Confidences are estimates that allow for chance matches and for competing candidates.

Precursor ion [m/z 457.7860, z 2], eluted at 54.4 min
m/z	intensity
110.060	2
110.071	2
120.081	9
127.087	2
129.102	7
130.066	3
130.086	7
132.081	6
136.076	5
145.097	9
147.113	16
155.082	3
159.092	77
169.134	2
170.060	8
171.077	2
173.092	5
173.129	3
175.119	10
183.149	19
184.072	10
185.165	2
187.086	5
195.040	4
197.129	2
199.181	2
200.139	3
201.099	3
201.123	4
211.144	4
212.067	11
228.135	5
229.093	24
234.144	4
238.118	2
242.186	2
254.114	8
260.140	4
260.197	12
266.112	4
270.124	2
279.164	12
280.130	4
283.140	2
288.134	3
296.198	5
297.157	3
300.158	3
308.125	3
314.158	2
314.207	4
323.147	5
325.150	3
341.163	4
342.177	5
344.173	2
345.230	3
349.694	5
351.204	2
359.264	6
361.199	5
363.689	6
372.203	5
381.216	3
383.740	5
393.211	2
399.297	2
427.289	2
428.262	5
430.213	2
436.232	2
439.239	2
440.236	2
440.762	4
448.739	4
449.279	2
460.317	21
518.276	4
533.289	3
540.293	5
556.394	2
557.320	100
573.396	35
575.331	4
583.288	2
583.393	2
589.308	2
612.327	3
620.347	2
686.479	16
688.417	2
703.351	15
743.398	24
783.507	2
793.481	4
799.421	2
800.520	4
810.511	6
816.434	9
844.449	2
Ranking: {"NNILTVLK": "confident, 99%"}
Chemical formula: C41H75N11O12; Theoretical neutral mass: 913.5597 Da; Precursor error: -2.4 ppm; Bond coverage: 7 of 7; From protein: Vacuolar protein sorting-associated protein 35 (Vps35, A0A8I6AI89); Species: Rattus norvegicus; Neutral mass: 913.557 Da; Specificity: one end was not made by the enzyme
Assignments:
mz,ion
129.102,y1-H2O
130.086,y1-NH3
147.113,y1
201.099,a2
212.067,b2-NH3
229.093,b2
242.186,y2-H2O
260.197,y2
296.198,internal LTV-H2O
314.207,internal LTV
325.150,b3-NH3
342.177,b3
359.264,y3
427.289,internal ILTV
449.279,precursor-NH3++
460.317,y4
573.396,y5
686.479,y6
800.520,y7

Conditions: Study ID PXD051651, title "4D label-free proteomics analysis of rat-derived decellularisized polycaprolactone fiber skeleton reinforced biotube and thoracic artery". The sample derives from Rattus norvegicus. Cleaved with trypsin. MS2 spectra: HCD, acquired on Orbitrap Fusion.